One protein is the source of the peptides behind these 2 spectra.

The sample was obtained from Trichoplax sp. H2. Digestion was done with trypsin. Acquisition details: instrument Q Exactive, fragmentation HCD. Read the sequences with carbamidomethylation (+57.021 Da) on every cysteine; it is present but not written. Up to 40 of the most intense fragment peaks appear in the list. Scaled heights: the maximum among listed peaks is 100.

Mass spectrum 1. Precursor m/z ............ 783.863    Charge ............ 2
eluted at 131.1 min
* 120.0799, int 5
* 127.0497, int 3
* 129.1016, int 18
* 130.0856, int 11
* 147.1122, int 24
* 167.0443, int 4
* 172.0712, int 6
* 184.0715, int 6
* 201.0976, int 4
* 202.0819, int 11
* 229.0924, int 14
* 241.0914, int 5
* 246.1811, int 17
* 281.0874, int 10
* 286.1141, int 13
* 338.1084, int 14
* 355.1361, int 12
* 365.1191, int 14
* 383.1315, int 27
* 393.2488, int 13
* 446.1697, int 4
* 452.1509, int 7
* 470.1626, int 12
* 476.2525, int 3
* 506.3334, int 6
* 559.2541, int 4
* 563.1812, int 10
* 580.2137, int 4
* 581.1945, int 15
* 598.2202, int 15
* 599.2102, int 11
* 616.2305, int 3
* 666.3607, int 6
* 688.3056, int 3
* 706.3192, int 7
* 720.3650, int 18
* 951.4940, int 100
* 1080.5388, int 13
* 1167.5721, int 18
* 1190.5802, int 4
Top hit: GGGGGNSEPSTCLFVK - near certain
Marked peaks:
| m/z | ion |
|---|---|
| 120.0799 | immonium F |
| 129.1016 | y1-H2O |
| 130.0856 | y1-NH3 |
| 147.1122 | y1 |
| 172.0712 | b3 |
| 184.0715 | internal NS-H2O |
| 201.0976 | a4 |
| 202.0819 | internal NS |
| 229.0924 | b4 |
| 246.1811 | y2 |
| 286.1141 | b5 |
| 383.1315 | b6-NH3 |
| 393.2488 | y3 |
| 446.1697 | internal PSTC |
| 470.1626 | b7-NH3 |
| 476.2525 | y8(2+) |
| 506.3334 | y4 |
| 559.2541 | internal PSTCL |
| 598.2202 | b8-H2O |
| 599.2102 | b8-NH3 |
| 616.2305 | b8 |
| 666.3607 | y5 |
| 706.3192 | internal PSTCLF |
| 951.4940 | y8 |
| 1080.5388 | y9 |
| 1167.5721 | y10 |

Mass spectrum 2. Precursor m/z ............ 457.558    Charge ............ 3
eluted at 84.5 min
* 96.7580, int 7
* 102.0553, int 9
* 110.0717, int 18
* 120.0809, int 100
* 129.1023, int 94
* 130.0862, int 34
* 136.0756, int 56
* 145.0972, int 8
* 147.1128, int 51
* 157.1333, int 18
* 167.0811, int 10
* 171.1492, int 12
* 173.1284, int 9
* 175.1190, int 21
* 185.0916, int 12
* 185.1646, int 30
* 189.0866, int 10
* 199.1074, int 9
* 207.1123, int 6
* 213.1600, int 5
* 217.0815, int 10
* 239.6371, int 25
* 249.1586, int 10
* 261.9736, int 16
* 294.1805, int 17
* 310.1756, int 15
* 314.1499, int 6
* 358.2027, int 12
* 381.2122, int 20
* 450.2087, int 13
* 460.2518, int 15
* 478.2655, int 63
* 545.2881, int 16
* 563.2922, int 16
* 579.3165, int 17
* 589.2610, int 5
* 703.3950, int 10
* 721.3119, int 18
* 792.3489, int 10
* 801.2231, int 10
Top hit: KSEFNDATPSFK - near certain
Marked peaks:
| m/z | ion |
|---|---|
| 102.0553 | immonium E |
| 120.0809 | immonium F |
| 129.1023 | y1-H2O |
| 130.0862 | y1-NH3 |
| 147.1128 | y1 |
| 167.0811 | internal PS-H2O |
| 185.0916 | internal PS |
| 189.0866 | internal SE-CO |
| 199.1074 | b2-NH3 |
| 217.0815 | internal SE |
| 239.6371 | y4(2+) |
| 294.1805 | y2 |
| 381.2122 | y3 |
| 460.2518 | y4-H2O |
| 478.2655 | y4 |
| 579.3165 | y5 |
| 589.2610 | b5-NH3 |
| 721.3119 | b6 |
| 792.3489 | b7 |

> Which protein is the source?
RRM domain-containing protein (TRIADDRAFT_57615, B3RZY1, Trichoplax adhaerens).

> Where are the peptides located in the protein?
KSEFNDATPSFK (308-319), GGGGGNSEPSTCLFVK (430-445).

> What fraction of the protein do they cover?
The coverage comes to 28 of 575 residues, or 5%.